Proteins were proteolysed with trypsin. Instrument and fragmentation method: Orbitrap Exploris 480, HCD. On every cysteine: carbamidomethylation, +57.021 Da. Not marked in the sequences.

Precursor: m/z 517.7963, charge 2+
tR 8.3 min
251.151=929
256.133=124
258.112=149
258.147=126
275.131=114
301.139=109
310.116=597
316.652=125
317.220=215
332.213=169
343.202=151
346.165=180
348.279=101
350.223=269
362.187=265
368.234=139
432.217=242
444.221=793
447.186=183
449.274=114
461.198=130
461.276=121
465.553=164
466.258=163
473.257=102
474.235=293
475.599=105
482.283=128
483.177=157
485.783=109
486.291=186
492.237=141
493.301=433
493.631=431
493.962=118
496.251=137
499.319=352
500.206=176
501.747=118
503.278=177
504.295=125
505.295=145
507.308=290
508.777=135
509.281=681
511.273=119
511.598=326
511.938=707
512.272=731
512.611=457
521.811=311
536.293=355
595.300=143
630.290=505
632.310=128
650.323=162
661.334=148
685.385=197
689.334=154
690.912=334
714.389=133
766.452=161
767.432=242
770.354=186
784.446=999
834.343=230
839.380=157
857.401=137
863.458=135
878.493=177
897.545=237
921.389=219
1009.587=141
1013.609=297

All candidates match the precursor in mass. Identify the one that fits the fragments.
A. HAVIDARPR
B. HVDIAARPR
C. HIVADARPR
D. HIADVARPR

Candidate C.

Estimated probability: 95%
What each peak is: b(2) at 251.151, int. ADA at 258.112, b(3)-18 at 332.213, y(6)^2 at 343.202, b(3) at 350.223, y(8)^2 at 449.274, y(4)-17 at 482.283, y(4) at 499.319, precursor-17^2 at 509.281, b(5) at 536.293, y(6) at 685.385, y(7)-18 at 766.452, y(7)-17 at 767.432, y(7) at 784.446, y(8) at 897.545